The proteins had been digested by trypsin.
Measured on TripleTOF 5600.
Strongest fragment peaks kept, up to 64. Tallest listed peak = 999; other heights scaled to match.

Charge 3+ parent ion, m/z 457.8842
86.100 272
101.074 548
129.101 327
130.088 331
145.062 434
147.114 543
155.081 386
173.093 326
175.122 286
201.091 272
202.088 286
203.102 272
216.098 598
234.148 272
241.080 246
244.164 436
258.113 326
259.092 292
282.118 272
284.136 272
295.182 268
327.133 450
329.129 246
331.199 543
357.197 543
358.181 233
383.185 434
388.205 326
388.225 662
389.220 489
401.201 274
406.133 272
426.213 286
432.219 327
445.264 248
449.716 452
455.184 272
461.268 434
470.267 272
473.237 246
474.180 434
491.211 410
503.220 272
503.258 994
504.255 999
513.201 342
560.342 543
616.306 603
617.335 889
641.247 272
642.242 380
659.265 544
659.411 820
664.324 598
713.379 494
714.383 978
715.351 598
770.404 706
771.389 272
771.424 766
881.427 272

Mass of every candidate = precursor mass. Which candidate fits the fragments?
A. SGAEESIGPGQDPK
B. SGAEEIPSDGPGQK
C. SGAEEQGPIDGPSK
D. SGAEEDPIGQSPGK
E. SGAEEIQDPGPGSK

C fits best. A count of matched b and y ions gives 5 for A, 4 for B, 11 for C, 5 for D and 6 for E.

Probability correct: 0.99
Annotation:
y1-NH3 130.088
b2 145.062
y1 147.114
b3 216.098
y2 234.148
b4-H2O 327.133
y3 331.199
y7++ 357.197
y4 388.225
b5 474.180
b7-H2O 641.247
b7-NH3 642.242
b7 659.265
y7 713.379
y8 770.404
y9-NH3 881.427